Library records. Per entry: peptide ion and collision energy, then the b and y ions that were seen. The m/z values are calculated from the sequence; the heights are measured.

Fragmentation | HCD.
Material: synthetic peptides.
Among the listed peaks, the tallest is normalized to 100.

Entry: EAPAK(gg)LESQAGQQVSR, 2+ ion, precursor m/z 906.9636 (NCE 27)
[175.119, 2%] (y1)
[201.087, 1%] (b2)
[262.151, 7%] (y2)
[361.219, 4%] (y3)
[489.278, 5%] (y4)
[611.315, 4%] (b5)
[617.337, 2%] (y5)
[674.358, 12%] (y6)
[722.879, 9%] (y12^2)
[724.399, 3%] (b6)
[745.395, 12%] (y7)
[758.397, 1%] (y13^2)
[806.924, 100%] (y14^2)
[842.442, 5%] (y15^2)
[853.441, 3%] (b7)
[873.454, 6%] (y8)
[940.473, 2%] (b8)
[960.486, 19%] (y9)
[1068.532, 2%] (b9)
[1089.528, 23%] (y10)
[1139.569, 2%] (b10)
[1202.612, 26%] (y11)
[1444.750, 3%] (y12)
[1515.787, 2%] (y13)

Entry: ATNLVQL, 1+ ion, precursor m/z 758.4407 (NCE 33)
[173.092, 4%] (b2)
[260.160, 15%] (y2)
[287.135, 100%] (b3)
[359.229, 5%] (y3)
[400.219, 99%] (b4)
[499.287, 22%] (b5)
[627.346, 3%] (b6)

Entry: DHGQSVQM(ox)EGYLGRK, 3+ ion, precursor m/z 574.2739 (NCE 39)
[147.113, 5%] (y1)
[237.163, 2%] (y4^2)
[253.093, 100%] (b2)
[263.106, 3%] (b5^2)
[303.214, 3%] (y2)
[310.115, 21%] (b3)
[312.640, 6%] (b6^2)
[318.695, 3%] (y5^2)
[347.206, 7%] (y6^2)
[360.235, 38%] (y3)
[376.670, 4%] (b7^2)
[438.173, 36%] (b4)
[450.187, 5%] (b8^2)
[473.319, 45%] (y4)
[485.245, 3%] (y8^2)
[525.205, 52%] (b5)
[549.274, 3%] (y9^2)
[624.274, 33%] (b6)
[636.383, 28%] (y5)
[642.324, 3%] (y11^2)
[693.404, 78%] (y6)
[752.332, 23%] (b7)
[822.447, 40%] (y7)
[899.368, 2%] (b8)
[969.482, 8%] (y8)
[1097.541, 3%] (y9)

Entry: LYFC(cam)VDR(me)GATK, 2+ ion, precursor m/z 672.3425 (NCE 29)
[147.113, 10%] (y1)
[248.160, 17%] (y2)
[277.155, 39%] (b2)
[376.219, 4%] (y4)
[424.223, 4%] (b3)
[460.735, 3%] (y8^2)
[534.269, 100%] (y9^2)
[546.336, 18%] (y5)
[615.800, 55%] (y10^2)
[661.363, 13%] (y6)
[760.431, 19%] (y7)
[920.462, 43%] (y8)
[1067.530, 72%] (y9)
[1096.524, 23%] (b9)
[1197.572, 12%] (b10)

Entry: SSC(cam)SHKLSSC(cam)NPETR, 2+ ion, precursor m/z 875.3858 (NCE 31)
[175.071, 3%] (b2)
[175.119, 11%] (y1)
[276.167, 34%] (y2)
[335.102, 2%] (b3)
[422.134, 2%] (b4)
[502.262, 23%] (y4)
[559.193, 28%] (b5)
[596.293, 6%] (y10^2)
[616.305, 6%] (y5)
[664.822, 29%] (y11^2)
[687.288, 58%] (b6)
[708.338, 14%] (y12^2)
[776.336, 10%] (y6)
[788.354, 17%] (y13^2)
[800.372, 35%] (b7)
[831.870, 6%] (y14^2)
[863.368, 29%] (y7)
[887.404, 13%] (b8)
[950.400, 83%] (y8)
[974.436, 2%] (b9)
[1063.484, 100%] (y9)
[1134.467, 3%] (b10)
[1191.579, 49%] (y10)
[1248.510, 12%] (b11)
[1328.638, 10%] (y11)
[1415.670, 5%] (y12)
[1474.605, 7%] (b13)
[1575.653, 3%] (b14)

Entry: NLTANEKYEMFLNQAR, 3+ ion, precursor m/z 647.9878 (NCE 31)
[175.119, 19%] (y1)
[228.134, 48%] (b2)
[246.156, 7%] (y2)
[329.182, 15%] (b3)
[374.215, 13%] (y3)
[488.258, 80%] (y4)
[601.342, 76%] (y5)
[650.329, 22%] (y10^2)
[714.851, 13%] (y11^2)
[748.410, 65%] (y6)
[771.872, 28%] (y12^2)
[807.391, 34%] (y13^2)
[857.914, 100%] (y14^2)
[879.451, 53%] (y7)
[1008.493, 60%] (y8)
[1063.505, 5%] (b9)
[1171.556, 79%] (y9)
[1299.651, 7%] (y10)

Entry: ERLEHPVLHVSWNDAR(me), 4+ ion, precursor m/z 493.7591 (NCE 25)
[189.135, 2%] (y1)
[260.172, 56%] (y2)
[333.172, 27%] (b5^2)
[338.164, 9%] (y5^2)
[371.205, 20%] (b9^3)
[375.199, 13%] (y3)
[381.680, 11%] (y6^2)
[404.228, 11%] (b10^3)
[433.239, 52%] (b11^3)
[436.567, 51%] (y11^3)
[487.775, 20%] (b8^2)
[489.242, 85%] (y4)
[495.265, 4%] (b12^3)
[499.744, 2%] (y8^2)
[525.267, 2%] (y13^3)
[528.278, 20%] (b4)
[533.279, 5%] (b13^3)
[556.304, 100%] (b9^2)
[571.622, 35%] (b14^3)
[605.838, 21%] (b10^2)
[649.354, 23%] (b11^2)
[654.346, 38%] (y11^2)
[665.337, 52%] (b5)
[675.321, 48%] (y5)
[762.353, 63%] (y6)
[974.542, 18%] (b8)

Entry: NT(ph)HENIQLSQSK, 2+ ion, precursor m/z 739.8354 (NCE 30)
[147.113, 10%] (y1)
[234.145, 33%] (y2)
[362.203, 9%] (y3)
[449.235, 63%] (y4)
[562.320, 22%] (y5)
[592.307, 100%] (y10^2)
[690.378, 38%] (y6)
[803.462, 13%] (y7)
[917.505, 46%] (y8)
[1046.548, 48%] (y9)
[1183.607, 11%] (y10)

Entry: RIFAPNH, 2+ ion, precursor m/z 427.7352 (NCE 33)
[156.077, 100%] (y1)
[270.120, 8%] (y2)
[270.192, 4%] (b2)
[367.172, 10%] (y3)
[417.261, 12%] (b3)
[438.210, 2%] (y4)
[488.298, 59%] (b4)
[585.351, 9%] (b5)
[699.394, 71%] (b6)

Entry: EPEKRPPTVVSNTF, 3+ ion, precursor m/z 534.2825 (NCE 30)
[166.086, 100%] (y1)
[227.103, 2%] (b2)
[267.134, 24%] (y2)
[517.785, 6%] (b9^2)
[567.319, 9%] (b10^2)
[610.835, 16%] (b11^2)
[623.351, 4%] (y11^2)
[640.341, 2%] (b5)
[667.857, 41%] (b12^2)
[687.872, 8%] (y12^2)
[718.381, 23%] (b13^2)
[1034.563, 2%] (b9)
[1133.631, 2%] (b10)
[1220.663, 2%] (b11)